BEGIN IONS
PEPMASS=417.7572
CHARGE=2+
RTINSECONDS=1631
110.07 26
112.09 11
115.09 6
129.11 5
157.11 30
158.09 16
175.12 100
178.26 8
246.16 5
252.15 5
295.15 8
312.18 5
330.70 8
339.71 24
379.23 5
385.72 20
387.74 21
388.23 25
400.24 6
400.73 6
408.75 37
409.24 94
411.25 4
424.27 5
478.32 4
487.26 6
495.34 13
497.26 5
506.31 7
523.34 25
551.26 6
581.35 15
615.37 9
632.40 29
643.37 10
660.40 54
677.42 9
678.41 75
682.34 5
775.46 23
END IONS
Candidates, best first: {"RPGIVHR": "99%"}
Formula: C36H63N15O8; Monoisotopic mass: 833.4984 Da; Mass error: +1.7 ppm; Explained intensity: 77%; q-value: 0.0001; Taxon: Rhizobium etli; Residues whose order the peaks leave open: G3-I4
Assigned peaks: 175.12 is y1; 312.18 is y2; 411.25 is y3; 581.35 is y5; 678.41 is y6; 339.71 is y6²⁺; 424.27 is b4; 523.34 is b5; 660.40 is b6; 330.70 is b6²⁺; 157.11 is y1-H2O; 158.09 is y1-NH3; 295.15 is y2-NH3; 506.31 is b5-NH3; 643.37 is b6-NH3; 495.34 is a5; 632.40 is a6; 408.75 is prec-H2O²⁺; 409.24 is prec-NH3²⁺; 110.07 is imm(H); 112.09 is imm(R-NH3)

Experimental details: The sample originates from Rhizobium etli CFN 42. Experimental condition: strain: CFN42; material: free-living cells; setting: free-living culture; time: 6 h growth; medium: minimal medium with ammonium chloride and succinate. Protease for the digest: trypsin. The instrument was LTQ, and the fragmentation method was HCD.